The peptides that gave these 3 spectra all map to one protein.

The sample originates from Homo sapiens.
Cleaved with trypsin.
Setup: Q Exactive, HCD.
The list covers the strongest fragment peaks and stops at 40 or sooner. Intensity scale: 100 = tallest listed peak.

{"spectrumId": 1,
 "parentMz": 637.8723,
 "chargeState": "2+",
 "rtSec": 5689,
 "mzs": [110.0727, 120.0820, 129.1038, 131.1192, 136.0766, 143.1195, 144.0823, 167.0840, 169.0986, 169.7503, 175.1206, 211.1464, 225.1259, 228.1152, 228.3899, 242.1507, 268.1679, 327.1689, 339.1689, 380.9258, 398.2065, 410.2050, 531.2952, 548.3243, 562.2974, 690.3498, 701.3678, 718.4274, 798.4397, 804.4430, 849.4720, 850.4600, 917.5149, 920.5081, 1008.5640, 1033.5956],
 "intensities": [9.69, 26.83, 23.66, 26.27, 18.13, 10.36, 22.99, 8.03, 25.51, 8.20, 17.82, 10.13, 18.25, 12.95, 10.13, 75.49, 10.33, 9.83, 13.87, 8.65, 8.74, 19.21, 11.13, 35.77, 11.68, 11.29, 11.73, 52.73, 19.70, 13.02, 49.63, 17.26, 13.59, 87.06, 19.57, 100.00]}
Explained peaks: 175.1206 (y1+ +R); 548.3243 (y4+ +PLY); 718.4274 (y6+ +GI); 849.4720 (y7+ +M); 920.5081 (y8+ +A); 1033.5956 (y9+ +I); 242.1507 (b2+ +LQ); 531.2952 (y4-NH3+); 225.1259 (b2-NH3+); 211.1464 (internal IP); 268.1679 (internal GIP); 136.0766 (imm. Y)
Sequence: LQIAMGIPLYR - 99%

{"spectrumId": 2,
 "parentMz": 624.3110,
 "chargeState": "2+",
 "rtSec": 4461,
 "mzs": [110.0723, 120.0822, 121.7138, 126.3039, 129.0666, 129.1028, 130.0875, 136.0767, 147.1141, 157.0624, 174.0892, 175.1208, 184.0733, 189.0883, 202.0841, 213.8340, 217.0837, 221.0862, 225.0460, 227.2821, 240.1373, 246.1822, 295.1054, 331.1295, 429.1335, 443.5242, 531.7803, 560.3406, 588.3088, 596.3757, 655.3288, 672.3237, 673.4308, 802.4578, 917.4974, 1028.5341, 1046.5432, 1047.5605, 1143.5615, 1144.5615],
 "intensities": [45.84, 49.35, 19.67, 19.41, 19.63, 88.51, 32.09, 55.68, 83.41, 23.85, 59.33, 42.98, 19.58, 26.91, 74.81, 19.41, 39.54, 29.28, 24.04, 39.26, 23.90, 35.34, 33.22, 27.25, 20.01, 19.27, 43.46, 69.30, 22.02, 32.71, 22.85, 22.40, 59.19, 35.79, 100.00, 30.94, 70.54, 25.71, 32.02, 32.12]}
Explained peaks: 147.1141 (y1+ +K); 246.1822 (y2+ +V); 560.3406 (y5+ +SNL); 673.4308 (y6+ +I); 917.4974 (y8+ +DE); 1046.5432 (y9+ +E); 202.0841 (b2+ +NS); 331.1295 (b3+ +E); 129.1028 (y1-H2O+); 130.0875 (y1-NH3+); 1028.5341 (y9-H2O+); 184.0733 (b2-H2O+); 429.1335 (b4-NH3+); 174.0892 (a2+); 189.0883 (internal SE-CO); 217.0837 (internal SE)
Sequence: NSEDEISNLVK - 99%

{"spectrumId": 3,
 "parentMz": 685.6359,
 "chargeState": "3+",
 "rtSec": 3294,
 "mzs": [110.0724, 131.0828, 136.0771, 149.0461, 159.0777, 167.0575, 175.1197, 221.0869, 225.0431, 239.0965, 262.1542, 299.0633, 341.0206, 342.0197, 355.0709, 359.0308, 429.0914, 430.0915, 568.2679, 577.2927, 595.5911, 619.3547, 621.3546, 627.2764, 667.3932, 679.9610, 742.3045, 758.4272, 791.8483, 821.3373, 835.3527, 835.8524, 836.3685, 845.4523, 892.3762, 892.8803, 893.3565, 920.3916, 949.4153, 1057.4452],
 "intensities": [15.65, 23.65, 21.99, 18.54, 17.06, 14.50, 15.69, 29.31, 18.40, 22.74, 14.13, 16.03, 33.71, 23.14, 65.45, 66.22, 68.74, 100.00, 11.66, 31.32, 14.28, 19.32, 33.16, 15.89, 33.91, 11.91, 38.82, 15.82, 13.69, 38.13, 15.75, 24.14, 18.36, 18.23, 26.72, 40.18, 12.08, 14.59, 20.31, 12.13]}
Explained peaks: 175.1197 (y1+ +R); 262.1542 (y2+ +S); 821.3373 (y7+); 920.3916 (y8+ +V); 1057.4452 (y9+ +H); 742.3045 (y12++ +HC[Carbamidomethyl]E); 791.8483 (y13++ +V); 835.3527 (y14++ +S); 892.3762 (y15++ +N); 159.0777 (b2+ +SA); 131.0828 (a2+); 679.9610 (precursor-NH3+++); 110.0724 (imm. H); 835.8524 (y14++ iso1); 892.8803 (y15++ iso1)
Sequence: SALNSVHC[Carbamidomethyl]EHVEDEGESR - 99%

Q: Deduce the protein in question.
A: Acetyl-CoA carboxylase 1 (ACACA, Q13085).